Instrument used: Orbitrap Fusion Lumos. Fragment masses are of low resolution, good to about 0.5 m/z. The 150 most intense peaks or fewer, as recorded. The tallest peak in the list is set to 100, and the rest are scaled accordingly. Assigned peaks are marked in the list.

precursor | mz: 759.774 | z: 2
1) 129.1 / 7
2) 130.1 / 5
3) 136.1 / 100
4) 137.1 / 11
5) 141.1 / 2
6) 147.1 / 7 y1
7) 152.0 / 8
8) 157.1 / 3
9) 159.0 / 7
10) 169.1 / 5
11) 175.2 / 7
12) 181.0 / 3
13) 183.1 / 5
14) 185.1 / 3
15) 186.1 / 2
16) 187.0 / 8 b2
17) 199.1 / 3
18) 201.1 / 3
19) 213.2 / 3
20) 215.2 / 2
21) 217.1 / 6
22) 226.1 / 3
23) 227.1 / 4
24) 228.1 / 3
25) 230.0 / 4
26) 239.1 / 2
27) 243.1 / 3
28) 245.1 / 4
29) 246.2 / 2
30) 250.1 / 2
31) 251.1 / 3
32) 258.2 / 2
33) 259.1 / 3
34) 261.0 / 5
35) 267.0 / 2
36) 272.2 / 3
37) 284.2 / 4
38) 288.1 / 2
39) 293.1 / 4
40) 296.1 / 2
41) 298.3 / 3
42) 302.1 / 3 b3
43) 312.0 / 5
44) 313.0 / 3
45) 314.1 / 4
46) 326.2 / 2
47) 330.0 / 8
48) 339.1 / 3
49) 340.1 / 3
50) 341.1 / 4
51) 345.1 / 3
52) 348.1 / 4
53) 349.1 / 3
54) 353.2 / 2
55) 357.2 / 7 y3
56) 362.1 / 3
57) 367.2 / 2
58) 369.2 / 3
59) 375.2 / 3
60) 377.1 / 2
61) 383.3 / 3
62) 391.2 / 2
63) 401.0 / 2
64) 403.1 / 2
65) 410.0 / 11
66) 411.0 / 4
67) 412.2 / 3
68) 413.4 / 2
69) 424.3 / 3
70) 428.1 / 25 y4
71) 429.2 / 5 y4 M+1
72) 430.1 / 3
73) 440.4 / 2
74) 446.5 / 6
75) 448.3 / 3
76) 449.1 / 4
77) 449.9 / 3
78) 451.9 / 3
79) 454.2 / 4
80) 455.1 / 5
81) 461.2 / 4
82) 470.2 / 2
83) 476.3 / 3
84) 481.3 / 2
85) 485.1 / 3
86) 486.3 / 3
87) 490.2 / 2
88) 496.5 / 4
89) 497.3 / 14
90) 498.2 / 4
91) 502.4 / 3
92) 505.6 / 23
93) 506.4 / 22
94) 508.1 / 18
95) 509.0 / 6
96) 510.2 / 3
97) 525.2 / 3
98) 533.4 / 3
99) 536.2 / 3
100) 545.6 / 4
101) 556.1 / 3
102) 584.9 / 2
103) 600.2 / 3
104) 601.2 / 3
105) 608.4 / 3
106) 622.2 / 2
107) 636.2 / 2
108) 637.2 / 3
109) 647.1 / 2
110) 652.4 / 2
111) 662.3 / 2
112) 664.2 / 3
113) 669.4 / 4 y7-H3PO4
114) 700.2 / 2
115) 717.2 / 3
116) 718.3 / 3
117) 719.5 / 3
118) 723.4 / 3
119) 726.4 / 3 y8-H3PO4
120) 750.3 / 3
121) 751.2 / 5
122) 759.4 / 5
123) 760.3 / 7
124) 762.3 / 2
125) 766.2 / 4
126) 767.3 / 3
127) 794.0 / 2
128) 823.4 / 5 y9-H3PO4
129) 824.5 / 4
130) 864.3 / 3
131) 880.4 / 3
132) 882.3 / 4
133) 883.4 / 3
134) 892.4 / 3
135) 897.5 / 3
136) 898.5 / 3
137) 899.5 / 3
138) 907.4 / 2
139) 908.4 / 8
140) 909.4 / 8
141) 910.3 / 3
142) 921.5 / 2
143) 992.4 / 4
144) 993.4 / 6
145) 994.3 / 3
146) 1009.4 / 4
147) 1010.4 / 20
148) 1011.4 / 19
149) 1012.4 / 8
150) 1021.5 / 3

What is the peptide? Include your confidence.
DADES[Phospho]PGS[Phospho]GDAPLK
Probability correct: 99%